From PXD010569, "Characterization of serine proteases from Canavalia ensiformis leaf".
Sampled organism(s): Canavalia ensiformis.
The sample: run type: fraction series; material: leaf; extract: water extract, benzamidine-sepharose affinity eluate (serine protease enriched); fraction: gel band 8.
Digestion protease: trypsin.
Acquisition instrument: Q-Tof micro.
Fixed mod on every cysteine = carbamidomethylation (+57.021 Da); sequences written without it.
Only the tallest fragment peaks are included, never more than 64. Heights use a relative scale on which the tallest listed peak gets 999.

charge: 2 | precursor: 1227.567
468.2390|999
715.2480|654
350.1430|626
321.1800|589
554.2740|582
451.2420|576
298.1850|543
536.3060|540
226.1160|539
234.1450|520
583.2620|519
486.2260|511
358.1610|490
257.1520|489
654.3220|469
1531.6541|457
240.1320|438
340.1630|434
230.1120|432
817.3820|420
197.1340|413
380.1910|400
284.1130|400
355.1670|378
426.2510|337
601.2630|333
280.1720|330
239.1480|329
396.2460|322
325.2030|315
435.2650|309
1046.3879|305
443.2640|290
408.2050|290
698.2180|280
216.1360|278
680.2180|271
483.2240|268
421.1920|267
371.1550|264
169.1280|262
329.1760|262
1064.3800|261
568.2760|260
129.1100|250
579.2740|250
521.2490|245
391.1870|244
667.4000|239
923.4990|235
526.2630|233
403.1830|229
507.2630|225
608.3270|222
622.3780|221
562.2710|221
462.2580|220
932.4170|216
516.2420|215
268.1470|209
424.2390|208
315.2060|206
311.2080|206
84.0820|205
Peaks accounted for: y2 (234.1450), y3 (321.1800), y4 (468.2390), y5 (583.2620), y6 (654.3220), y7 (817.3820), y8 (932.4170), y14 (1531.6541), b3 (257.1520), b9 (923.4990), y2-H2O (216.1360), b3-H2O (239.1480), b3-NH3 (240.1320), b5-H2O (435.2650), b6-H2O (536.3060), internal PGES (371.1550), Imm-K-NH3 (84.0820)
Candidate: GKAPVTQQLPGESDNDYADFSSK
Confidence: fairly confident
Calculated mass: 2453.1347 Da
From protein: NAD-dependent epimerase/dehydratase domain-containing protein (VNO77_18255, A0AAN9QHG7)
Residues: 86-108